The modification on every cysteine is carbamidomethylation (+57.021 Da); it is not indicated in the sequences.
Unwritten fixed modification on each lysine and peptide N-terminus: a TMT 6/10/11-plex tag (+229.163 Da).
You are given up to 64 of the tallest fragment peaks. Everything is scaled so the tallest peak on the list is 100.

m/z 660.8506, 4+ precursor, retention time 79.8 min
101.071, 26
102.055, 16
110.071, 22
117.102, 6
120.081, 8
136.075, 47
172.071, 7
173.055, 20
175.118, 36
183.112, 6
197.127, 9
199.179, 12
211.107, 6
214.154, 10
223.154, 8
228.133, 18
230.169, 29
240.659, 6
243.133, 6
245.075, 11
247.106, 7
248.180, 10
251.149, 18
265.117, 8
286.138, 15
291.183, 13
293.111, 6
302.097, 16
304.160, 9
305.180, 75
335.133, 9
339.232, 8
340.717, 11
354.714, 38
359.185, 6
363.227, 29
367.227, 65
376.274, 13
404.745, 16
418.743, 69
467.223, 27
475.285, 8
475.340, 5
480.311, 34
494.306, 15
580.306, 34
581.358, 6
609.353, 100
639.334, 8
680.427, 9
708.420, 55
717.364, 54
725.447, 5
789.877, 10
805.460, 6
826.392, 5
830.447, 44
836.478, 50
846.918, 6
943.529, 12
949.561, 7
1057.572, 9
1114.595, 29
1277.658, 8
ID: HIEVQILGDQ[+0.9840]YGNILHLYER
Match probability: 90%
Also possible: none in contention
Molecular formula: C117[13C]4H187N30[15N]O35; Precursor mass error: -6.7 ppm; Bond coverage: 17 of 19; Observed mass: 2639.373 Da
Marked peaks: {"y1 +R": 175.12, "y2 +E": 304.16, "y3 +Y": 467.22, "y4 +L": 580.31, "y5 +H": 717.36, "y5++": 359.19, "y6 +L": 830.45, "y7 +I": 943.53, "y8 +N": 1057.57, "y9 +G": 1114.60, "y10 +Y": 1277.66, "y10++": 639.33, "y13++ +GDQ[+0.9840]": 789.88, "b1 +H": 367.23, "b2 +I": 480.31, "b2++": 240.66, "b3 +E": 609.35, "b3++": 305.18, "b4 +V": 708.42, "b4++": 354.71, "b5 +Q": 836.48, "b5++": 418.74, "b6 +I": 949.56, "b6++": 475.29, "a1": 339.23, "a3": 581.36, "a4": 680.43, "internal GN": 172.07, "internal GD": 173.06, "internal LH-CO": 223.15, "internal VQ": 228.13, "internal IE": 243.13, "internal DQ[+0.9840]": 245.08, "internal LH": 251.15, "internal Q[+0.9840]Y-CO": 265.12, "internal LGD": 286.14, "internal Q[+0.9840]Y": 293.11, "internal GDQ[+0.9840]": 302.10, "internal YGN": 335.13, "Imm-Q": 101.07, "Imm-E": 102.06, "Imm-H": 110.07, "Imm-Y": 136.08, "intact tag": 230.17}

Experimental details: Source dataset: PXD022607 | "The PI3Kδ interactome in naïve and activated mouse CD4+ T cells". The sample was prepared from Mus musculus. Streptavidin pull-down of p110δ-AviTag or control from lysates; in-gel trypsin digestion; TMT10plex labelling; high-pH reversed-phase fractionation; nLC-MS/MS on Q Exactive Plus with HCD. Conditions of this sample: material: CD4+ T cell blasts; extract: streptavidin affinity purification; mixed: p110δ-AviTag vs control pull-down, unstimulated vs TCR-stimulated. Digest: trypsin. Precursors were fragmented using HCD; instrument: Q Exactive Plus.